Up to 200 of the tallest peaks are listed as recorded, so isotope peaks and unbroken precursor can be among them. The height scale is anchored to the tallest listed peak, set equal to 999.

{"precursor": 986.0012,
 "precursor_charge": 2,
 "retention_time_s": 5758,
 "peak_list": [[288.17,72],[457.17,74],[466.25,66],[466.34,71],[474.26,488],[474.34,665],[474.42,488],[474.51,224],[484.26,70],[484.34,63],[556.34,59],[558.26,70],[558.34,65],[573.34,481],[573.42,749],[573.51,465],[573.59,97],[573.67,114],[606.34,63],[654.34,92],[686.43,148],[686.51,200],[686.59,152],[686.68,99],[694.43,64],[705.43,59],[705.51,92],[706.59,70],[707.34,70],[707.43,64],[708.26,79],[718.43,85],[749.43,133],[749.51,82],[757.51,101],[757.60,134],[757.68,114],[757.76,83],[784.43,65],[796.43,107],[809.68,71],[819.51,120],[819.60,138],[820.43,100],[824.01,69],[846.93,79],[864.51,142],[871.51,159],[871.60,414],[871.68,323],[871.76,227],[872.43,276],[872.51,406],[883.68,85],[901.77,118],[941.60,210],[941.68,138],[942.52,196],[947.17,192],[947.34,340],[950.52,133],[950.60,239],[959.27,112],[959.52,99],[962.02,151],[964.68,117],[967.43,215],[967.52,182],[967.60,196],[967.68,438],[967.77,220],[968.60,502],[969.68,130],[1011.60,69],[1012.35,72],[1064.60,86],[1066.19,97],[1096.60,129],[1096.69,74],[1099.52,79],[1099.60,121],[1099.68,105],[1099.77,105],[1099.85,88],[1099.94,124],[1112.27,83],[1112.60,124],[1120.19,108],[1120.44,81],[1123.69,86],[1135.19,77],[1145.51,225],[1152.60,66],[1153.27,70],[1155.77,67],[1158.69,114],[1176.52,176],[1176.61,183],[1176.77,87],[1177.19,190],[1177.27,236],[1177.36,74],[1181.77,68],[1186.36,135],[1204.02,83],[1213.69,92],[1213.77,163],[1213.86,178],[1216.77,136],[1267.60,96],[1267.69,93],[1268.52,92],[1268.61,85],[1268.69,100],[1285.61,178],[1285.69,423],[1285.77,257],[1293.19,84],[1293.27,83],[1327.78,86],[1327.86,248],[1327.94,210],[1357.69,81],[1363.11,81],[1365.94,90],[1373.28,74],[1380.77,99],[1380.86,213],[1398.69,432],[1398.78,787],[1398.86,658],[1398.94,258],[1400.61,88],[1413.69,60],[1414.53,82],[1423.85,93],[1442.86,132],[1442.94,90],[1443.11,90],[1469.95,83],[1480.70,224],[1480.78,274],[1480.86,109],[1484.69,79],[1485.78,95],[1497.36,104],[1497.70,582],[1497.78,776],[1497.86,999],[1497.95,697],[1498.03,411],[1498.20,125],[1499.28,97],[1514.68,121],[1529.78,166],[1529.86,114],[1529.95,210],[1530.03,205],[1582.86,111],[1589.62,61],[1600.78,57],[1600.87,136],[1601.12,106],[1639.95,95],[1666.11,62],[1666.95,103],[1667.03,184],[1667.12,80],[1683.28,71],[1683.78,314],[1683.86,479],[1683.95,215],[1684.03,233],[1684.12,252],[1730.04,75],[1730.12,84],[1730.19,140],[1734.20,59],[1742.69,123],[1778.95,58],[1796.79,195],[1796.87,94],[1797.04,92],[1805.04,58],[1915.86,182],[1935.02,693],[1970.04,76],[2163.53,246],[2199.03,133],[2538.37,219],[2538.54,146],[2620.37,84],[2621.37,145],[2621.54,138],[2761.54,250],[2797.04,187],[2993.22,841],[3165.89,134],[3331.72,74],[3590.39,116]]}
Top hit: (cam)-ALEASDNNIDNAIVWLR (45%); else ALE(cam)ASDNNIDNAIVWLR (25%)
The site of the modification is ambiguous.
Neutral mass: 1969.988 Da
Fragment assignments, assuming the first:
* 288.17 = y2
* 457.17 = y3-NH3
* 474.34 = y3
* 556.34 = y4-NH3
* 573.42 = y4
* 686.51 = y5
* 757.60 = y6
* 871.60 = y7
* 967.68 = b9-H2O
* 968.60 = b9-NH3 or y8-H2O
* 1099.94 = y9
* 1213.86 = y10
* 1267.60 = b12-H2O
* 1268.69 = b12-NH3
* 1285.69 = b12
* 1327.86 = y11
* 1380.86 = b13-H2O
* 1398.78 = b13
* 1442.86 = y12
* 1480.78 = b14-NH3
* 1497.86 = b14
* 1529.95 = y13
* 1582.86 = y14-H2O
* 1600.87 = y14
* 1666.11 = b15-H2O
* 1666.95 = b15-NH3
* 1683.86 = b15
* 1730.19 = y15
* 1778.95 = b16-H2O
* 1796.79 = b16

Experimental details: The study's record names Mycoplasmoides genitalium G37 and Mycoplasma mycoides subsp. capri str. GM12. Conditions of this sample: strain: JCVI-Syn3A; material: membrane-enriched cell fraction; genotype: synthetic minimal genome; medium: SP4 medium with 3 mg/mL maltose; time: stationary phase; extract: trypsin/Lys-C digest, C18 cleanup. Digestion protease: trypsin. MS used: LTQ Orbitrap Velos Pro. Expect fragment mass errors of up to 0.5 m/z.